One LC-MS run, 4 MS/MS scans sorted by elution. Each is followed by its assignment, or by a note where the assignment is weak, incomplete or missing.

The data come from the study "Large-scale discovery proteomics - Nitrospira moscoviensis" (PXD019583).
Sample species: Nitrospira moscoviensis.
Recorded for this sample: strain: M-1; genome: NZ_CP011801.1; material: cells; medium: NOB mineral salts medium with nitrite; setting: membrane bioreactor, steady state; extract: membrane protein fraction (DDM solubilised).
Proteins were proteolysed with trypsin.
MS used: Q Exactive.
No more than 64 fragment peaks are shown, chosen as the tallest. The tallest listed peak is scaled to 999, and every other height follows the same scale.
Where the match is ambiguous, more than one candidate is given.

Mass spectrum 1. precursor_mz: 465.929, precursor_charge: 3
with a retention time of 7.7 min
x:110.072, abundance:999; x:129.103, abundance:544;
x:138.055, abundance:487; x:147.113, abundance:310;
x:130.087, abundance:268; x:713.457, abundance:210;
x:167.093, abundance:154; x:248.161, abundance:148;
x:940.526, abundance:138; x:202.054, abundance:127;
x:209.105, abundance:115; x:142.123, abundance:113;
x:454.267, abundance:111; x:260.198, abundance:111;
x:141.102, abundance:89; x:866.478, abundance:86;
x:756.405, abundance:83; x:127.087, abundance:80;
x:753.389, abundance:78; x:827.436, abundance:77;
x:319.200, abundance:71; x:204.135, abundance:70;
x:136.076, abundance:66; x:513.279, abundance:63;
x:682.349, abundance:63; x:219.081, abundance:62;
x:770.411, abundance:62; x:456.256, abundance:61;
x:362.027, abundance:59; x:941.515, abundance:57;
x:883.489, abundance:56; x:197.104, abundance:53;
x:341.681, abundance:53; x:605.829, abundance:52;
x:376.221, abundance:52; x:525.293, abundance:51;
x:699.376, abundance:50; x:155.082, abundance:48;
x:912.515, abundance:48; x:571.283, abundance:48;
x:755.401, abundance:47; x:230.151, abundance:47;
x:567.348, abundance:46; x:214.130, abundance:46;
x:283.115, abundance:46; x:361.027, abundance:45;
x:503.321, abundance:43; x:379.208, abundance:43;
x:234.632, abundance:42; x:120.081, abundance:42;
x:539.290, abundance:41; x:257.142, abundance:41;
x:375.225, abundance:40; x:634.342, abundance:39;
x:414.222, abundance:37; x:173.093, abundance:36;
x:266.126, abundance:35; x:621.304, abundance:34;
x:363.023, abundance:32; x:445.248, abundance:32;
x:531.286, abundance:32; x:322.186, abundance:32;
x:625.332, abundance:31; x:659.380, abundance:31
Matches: {"K[Carbamidomethyl]ARVEDALHATK": "25%", "KARVEDALH[Carbamidomethyl]ATK": "25%", "KARVE[Carbamidomethyl]DALHATK": "15%"}
These differ only in where the modification sits.
Measured neutral mass: 1394.765 Da
Assignments (best match):
x:110.072, abundance:999, assignment:imm(H); x:129.103, abundance:544, assignment:y1-18;
x:138.055, abundance:487, assignment:none; x:147.113, abundance:310, assignment:y1;
x:130.087, abundance:268, assignment:y1-17; x:713.457, abundance:210, assignment:none;
x:167.093, abundance:154, assignment:none; x:248.161, abundance:148, assignment:y2;
x:940.526, abundance:138, assignment:b8; x:202.054, abundance:127, assignment:none;
x:209.105, abundance:115, assignment:none; x:142.123, abundance:113, assignment:none;
x:454.267, abundance:111, assignment:none; x:260.198, abundance:111, assignment:none;
x:141.102, abundance:89, assignment:none; x:866.478, abundance:86, assignment:none;
x:756.405, abundance:83, assignment:b6; x:127.087, abundance:80, assignment:none;
x:753.389, abundance:78, assignment:none; x:827.436, abundance:77, assignment:b7;
x:319.200, abundance:71, assignment:y3; x:204.135, abundance:70, assignment:none;
x:136.076, abundance:66, assignment:none; x:513.279, abundance:63, assignment:none;
x:682.349, abundance:63, assignment:none; x:219.081, abundance:62, assignment:none;
x:770.411, abundance:62, assignment:none; x:456.256, abundance:61, assignment:y4;
x:362.027, abundance:59, assignment:none; x:941.515, abundance:57, assignment:none;
x:883.489, abundance:56, assignment:none; x:197.104, abundance:53, assignment:none;
x:341.681, abundance:53, assignment:none; x:605.829, abundance:52, assignment:y11^2;
x:376.221, abundance:52, assignment:none; x:525.293, abundance:51, assignment:none;
x:699.376, abundance:50, assignment:none; x:155.082, abundance:48, assignment:none;
x:912.515, abundance:48, assignment:none; x:571.283, abundance:48, assignment:none;
x:755.401, abundance:47, assignment:y7; x:230.151, abundance:47, assignment:y2-18;
x:567.348, abundance:46, assignment:none; x:214.130, abundance:46, assignment:none;
x:283.115, abundance:46, assignment:none; x:361.027, abundance:45, assignment:none;
x:503.321, abundance:43, assignment:none; x:379.208, abundance:43, assignment:none;
x:234.632, abundance:42, assignment:none; x:120.081, abundance:42, assignment:none;
x:539.290, abundance:41, assignment:b9^2; x:257.142, abundance:41, assignment:none;
x:375.225, abundance:40, assignment:none; x:634.342, abundance:39, assignment:none;
x:414.222, abundance:37, assignment:b7^2; x:173.093, abundance:36, assignment:none;
x:266.126, abundance:35, assignment:none; x:621.304, abundance:34, assignment:none;
x:363.023, abundance:32, assignment:none; x:445.248, abundance:32, assignment:none;
x:531.286, abundance:32, assignment:none; x:322.186, abundance:32, assignment:ALH internal;
x:625.332, abundance:31, assignment:b11^2; x:659.380, abundance:31, assignment:none

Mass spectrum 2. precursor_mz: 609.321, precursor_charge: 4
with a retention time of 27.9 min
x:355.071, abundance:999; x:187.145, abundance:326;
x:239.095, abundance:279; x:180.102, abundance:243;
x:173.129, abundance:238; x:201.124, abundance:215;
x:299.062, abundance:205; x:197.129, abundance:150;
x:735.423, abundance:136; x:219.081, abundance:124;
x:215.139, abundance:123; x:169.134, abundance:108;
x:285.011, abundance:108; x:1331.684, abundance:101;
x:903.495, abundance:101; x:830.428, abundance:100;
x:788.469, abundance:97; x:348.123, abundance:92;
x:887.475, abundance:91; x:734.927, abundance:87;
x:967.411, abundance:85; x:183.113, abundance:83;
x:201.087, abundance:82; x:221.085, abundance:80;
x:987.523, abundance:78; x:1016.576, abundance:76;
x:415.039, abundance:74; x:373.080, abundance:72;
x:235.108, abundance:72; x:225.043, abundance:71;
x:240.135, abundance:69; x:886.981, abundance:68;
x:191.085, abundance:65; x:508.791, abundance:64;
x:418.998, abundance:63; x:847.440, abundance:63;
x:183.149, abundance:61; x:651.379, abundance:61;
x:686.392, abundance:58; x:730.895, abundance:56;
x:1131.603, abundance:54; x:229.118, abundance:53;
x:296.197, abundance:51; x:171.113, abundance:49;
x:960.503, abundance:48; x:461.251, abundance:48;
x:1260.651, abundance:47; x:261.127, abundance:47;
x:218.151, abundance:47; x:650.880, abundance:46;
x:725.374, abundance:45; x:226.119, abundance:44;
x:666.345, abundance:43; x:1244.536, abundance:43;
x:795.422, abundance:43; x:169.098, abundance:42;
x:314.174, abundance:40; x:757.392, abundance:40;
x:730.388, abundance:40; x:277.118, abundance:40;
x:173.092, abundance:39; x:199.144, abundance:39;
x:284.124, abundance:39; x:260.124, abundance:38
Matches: {"VTIM[Oxidation]AEIAEKAEDIDIERATAK picked at isotope +1": "99%"}
Mods: oxidation on M4 | Taxon: Nitrospira moscoviensis | Measured neutral mass: 2433.255 Da (M+1 peak)
Assignments:
x:355.071, abundance:999, assignment:none; x:187.145, abundance:326, assignment:none;
x:239.095, abundance:279, assignment:none; x:180.102, abundance:243, assignment:none;
x:173.129, abundance:238, assignment:a2; x:201.124, abundance:215, assignment:b2;
x:299.062, abundance:205, assignment:none; x:197.129, abundance:150, assignment:none;
x:735.423, abundance:136, assignment:none; x:219.081, abundance:124, assignment:none;
x:215.139, abundance:123, assignment:none; x:169.134, abundance:108, assignment:none;
x:285.011, abundance:108, assignment:none; x:1331.684, abundance:101, assignment:y12;
x:903.495, abundance:101, assignment:y8; x:830.428, abundance:100, assignment:y15^2;
x:788.469, abundance:97, assignment:y7; x:348.123, abundance:92, assignment:M[Oxidation]AE internal;
x:887.475, abundance:91, assignment:y16^2+i; x:734.927, abundance:87, assignment:none;
x:967.411, abundance:85, assignment:none; x:183.113, abundance:83, assignment:b2-18;
x:201.087, abundance:82, assignment:none; x:221.085, abundance:80, assignment:none;
x:987.523, abundance:78, assignment:none; x:1016.576, abundance:76, assignment:y9;
x:415.039, abundance:74, assignment:none; x:373.080, abundance:72, assignment:none;
x:235.108, abundance:72, assignment:none; x:225.043, abundance:71, assignment:none;
x:240.135, abundance:69, assignment:none; x:886.981, abundance:68, assignment:y16^2;
x:191.085, abundance:65, assignment:none; x:508.791, abundance:64, assignment:y9^2;
x:418.998, abundance:63, assignment:none; x:847.440, abundance:63, assignment:none;
x:183.149, abundance:61, assignment:none; x:651.379, abundance:61, assignment:none;
x:686.392, abundance:58, assignment:none; x:730.895, abundance:56, assignment:y13^2+i;
x:1131.603, abundance:54, assignment:y10; x:229.118, abundance:53, assignment:none;
x:296.197, abundance:51, assignment:b3-18; x:171.113, abundance:49, assignment:none;
x:960.503, abundance:48, assignment:none; x:461.251, abundance:48, assignment:b4;
x:1260.651, abundance:47, assignment:y11; x:261.127, abundance:47, assignment:none;
x:218.151, abundance:47, assignment:y2; x:650.880, abundance:46, assignment:none;
x:725.374, abundance:45, assignment:none; x:226.119, abundance:44, assignment:none;
x:666.345, abundance:43, assignment:y12^2; x:1244.536, abundance:43, assignment:none;
x:795.422, abundance:43, assignment:none; x:169.098, abundance:42, assignment:none;
x:314.174, abundance:40, assignment:AEI internal; x:757.392, abundance:40, assignment:none;
x:730.388, abundance:40, assignment:y13^2; x:277.118, abundance:40, assignment:none;
x:173.092, abundance:39, assignment:none; x:199.144, abundance:39, assignment:none;
x:284.124, abundance:39, assignment:none; x:260.124, abundance:38, assignment:none

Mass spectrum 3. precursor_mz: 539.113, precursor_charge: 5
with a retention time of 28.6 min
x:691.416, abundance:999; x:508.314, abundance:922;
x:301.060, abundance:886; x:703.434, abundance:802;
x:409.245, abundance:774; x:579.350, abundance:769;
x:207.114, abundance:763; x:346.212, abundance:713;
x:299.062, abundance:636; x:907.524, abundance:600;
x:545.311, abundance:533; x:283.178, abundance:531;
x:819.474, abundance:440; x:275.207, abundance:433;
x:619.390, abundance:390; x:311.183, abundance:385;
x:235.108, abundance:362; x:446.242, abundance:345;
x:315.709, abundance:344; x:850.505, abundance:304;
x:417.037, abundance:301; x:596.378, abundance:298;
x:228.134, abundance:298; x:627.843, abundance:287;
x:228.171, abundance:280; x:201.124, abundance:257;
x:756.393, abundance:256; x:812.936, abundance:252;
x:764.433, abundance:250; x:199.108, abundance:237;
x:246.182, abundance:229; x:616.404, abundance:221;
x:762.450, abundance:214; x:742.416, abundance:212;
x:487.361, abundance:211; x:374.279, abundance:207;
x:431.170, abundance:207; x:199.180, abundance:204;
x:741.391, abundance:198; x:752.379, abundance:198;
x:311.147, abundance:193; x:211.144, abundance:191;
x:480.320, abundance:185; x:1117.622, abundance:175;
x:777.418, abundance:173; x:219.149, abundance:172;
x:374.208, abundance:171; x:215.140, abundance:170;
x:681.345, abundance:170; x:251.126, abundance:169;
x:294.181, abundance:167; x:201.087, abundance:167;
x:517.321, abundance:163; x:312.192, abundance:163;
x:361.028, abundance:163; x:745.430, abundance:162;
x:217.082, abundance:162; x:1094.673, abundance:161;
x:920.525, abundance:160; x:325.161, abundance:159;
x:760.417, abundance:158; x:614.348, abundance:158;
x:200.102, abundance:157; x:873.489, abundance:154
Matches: {"GGIISFVEHLNEAKTPLHKPIYVK picked at isotope +1": "90%"}
Mods: none | Taxon: Nitrospira moscoviensis | Measured neutral mass: 2690.529 Da (M+1 peak)
Assignments:
x:691.416, abundance:999, assignment:none; x:508.314, abundance:922, assignment:none;
x:301.060, abundance:886, assignment:none; x:703.434, abundance:802, assignment:none;
x:409.245, abundance:774, assignment:y3; x:579.350, abundance:769, assignment:none;
x:207.114, abundance:763, assignment:none; x:346.212, abundance:713, assignment:none;
x:299.062, abundance:636, assignment:none; x:907.524, abundance:600, assignment:none;
x:545.311, abundance:533, assignment:none; x:283.178, abundance:531, assignment:none;
x:819.474, abundance:440, assignment:y14^2; x:275.207, abundance:433, assignment:none;
x:619.390, abundance:390, assignment:none; x:311.183, abundance:385, assignment:none;
x:235.108, abundance:362, assignment:none; x:446.242, abundance:345, assignment:none;
x:315.709, abundance:344, assignment:none; x:850.505, abundance:304, assignment:none;
x:417.037, abundance:301, assignment:none; x:596.378, abundance:298, assignment:none;
x:228.134, abundance:298, assignment:b3; x:627.843, abundance:287, assignment:none;
x:228.171, abundance:280, assignment:y2-18; x:201.124, abundance:257, assignment:none;
x:756.393, abundance:256, assignment:none; x:812.936, abundance:252, assignment:none;
x:764.433, abundance:250, assignment:none; x:199.108, abundance:237, assignment:none;
x:246.182, abundance:229, assignment:y2; x:616.404, abundance:221, assignment:none;
x:762.450, abundance:214, assignment:y13^2; x:742.416, abundance:212, assignment:none;
x:487.361, abundance:211, assignment:none; x:374.279, abundance:207, assignment:none;
x:431.170, abundance:207, assignment:none; x:199.180, abundance:204, assignment:none;
x:741.391, abundance:198, assignment:none; x:752.379, abundance:198, assignment:none;
x:311.147, abundance:193, assignment:none; x:211.144, abundance:191, assignment:none;
x:480.320, abundance:185, assignment:none; x:1117.622, abundance:175, assignment:none;
x:777.418, abundance:173, assignment:none; x:219.149, abundance:172, assignment:none;
x:374.208, abundance:171, assignment:none; x:215.140, abundance:170, assignment:none;
x:681.345, abundance:170, assignment:none; x:251.126, abundance:169, assignment:none;
x:294.181, abundance:167, assignment:none; x:201.087, abundance:167, assignment:none;
x:517.321, abundance:163, assignment:none; x:312.192, abundance:163, assignment:none;
x:361.028, abundance:163, assignment:none; x:745.430, abundance:162, assignment:none;
x:217.082, abundance:162, assignment:none; x:1094.673, abundance:161, assignment:y9;
x:920.525, abundance:160, assignment:none; x:325.161, abundance:159, assignment:none;
x:760.417, abundance:158, assignment:none; x:614.348, abundance:158, assignment:none;
x:200.102, abundance:157, assignment:none; x:873.489, abundance:154, assignment:none

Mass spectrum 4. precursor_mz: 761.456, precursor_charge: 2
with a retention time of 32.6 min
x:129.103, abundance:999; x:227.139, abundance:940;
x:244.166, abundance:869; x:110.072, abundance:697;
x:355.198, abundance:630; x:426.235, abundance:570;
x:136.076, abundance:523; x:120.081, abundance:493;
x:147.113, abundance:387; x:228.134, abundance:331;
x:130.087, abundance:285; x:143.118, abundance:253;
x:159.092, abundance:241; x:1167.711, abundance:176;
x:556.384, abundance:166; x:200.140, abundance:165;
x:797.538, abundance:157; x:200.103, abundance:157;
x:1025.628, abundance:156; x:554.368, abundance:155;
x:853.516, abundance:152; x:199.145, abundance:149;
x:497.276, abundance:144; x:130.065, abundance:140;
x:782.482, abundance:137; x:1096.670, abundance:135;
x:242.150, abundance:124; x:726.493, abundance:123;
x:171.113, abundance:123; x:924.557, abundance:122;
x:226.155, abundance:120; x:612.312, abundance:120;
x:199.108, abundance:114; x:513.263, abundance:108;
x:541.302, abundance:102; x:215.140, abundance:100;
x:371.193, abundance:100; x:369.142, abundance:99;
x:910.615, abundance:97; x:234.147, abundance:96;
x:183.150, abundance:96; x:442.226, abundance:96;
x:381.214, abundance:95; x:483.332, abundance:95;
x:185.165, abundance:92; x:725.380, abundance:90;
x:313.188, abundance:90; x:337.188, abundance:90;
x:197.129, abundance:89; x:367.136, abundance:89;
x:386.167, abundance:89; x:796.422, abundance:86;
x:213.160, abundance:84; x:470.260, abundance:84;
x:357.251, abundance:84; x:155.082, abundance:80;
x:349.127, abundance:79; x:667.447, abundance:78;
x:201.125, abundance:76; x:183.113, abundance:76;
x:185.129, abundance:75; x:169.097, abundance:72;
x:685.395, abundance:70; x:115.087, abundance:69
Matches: {"[Formyl]-VVQAADLAAVAKLPK": "85%"}
Mods: formylation on the N-terminus | Taxon: Nitrospira moscoviensis | Measured neutral mass: 1520.897 Da
Assignments:
x:129.103, abundance:999, assignment:y1-18; x:227.139, abundance:940, assignment:b2;
x:244.166, abundance:869, assignment:y2; x:110.072, abundance:697, assignment:none;
x:355.198, abundance:630, assignment:b3; x:426.235, abundance:570, assignment:b4;
x:136.076, abundance:523, assignment:none; x:120.081, abundance:493, assignment:none;
x:147.113, abundance:387, assignment:y1; x:228.134, abundance:331, assignment:VQ internal;
x:130.087, abundance:285, assignment:y1-17; x:143.118, abundance:253, assignment:AV-28 internal;
x:159.092, abundance:241, assignment:none; x:1167.711, abundance:176, assignment:y12;
x:556.384, abundance:166, assignment:y5; x:200.140, abundance:165, assignment:AK internal;
x:797.538, abundance:157, assignment:none; x:200.103, abundance:157, assignment:QA internal;
x:1025.628, abundance:156, assignment:y10; x:554.368, abundance:155, assignment:none;
x:853.516, abundance:152, assignment:none; x:199.145, abundance:149, assignment:a2;
x:497.276, abundance:144, assignment:b5; x:130.065, abundance:140, assignment:none;
x:782.482, abundance:137, assignment:none; x:1096.670, abundance:135, assignment:y11;
x:242.150, abundance:124, assignment:AAV internal; x:726.493, abundance:123, assignment:y7;
x:171.113, abundance:123, assignment:AV internal; x:924.557, abundance:122, assignment:none;
x:226.155, abundance:120, assignment:y2-18; x:612.312, abundance:120, assignment:none;
x:199.108, abundance:114, assignment:none; x:513.263, abundance:108, assignment:none;
x:541.302, abundance:102, assignment:none; x:215.140, abundance:100, assignment:none;
x:371.193, abundance:100, assignment:AADL internal; x:369.142, abundance:99, assignment:none;
x:910.615, abundance:97, assignment:y9; x:234.147, abundance:96, assignment:none;
x:183.150, abundance:96, assignment:none; x:442.226, abundance:96, assignment:none;
x:381.214, abundance:95, assignment:none; x:483.332, abundance:95, assignment:none;
x:185.165, abundance:92, assignment:none; x:725.380, abundance:90, assignment:b7;
x:313.188, abundance:90, assignment:AAVA internal; x:337.188, abundance:90, assignment:b3-18;
x:197.129, abundance:89, assignment:none; x:367.136, abundance:89, assignment:none;
x:386.167, abundance:89, assignment:QAAD internal; x:796.422, abundance:86, assignment:b8;
x:213.160, abundance:84, assignment:none; x:470.260, abundance:84, assignment:none;
x:357.251, abundance:84, assignment:y3; x:155.082, abundance:80, assignment:none;
x:349.127, abundance:79, assignment:none; x:667.447, abundance:78, assignment:none;
x:201.125, abundance:76, assignment:none; x:183.113, abundance:76, assignment:none;
x:185.129, abundance:75, assignment:LA internal; x:169.097, abundance:72, assignment:none;
x:685.395, abundance:70, assignment:none; x:115.087, abundance:69, assignment:none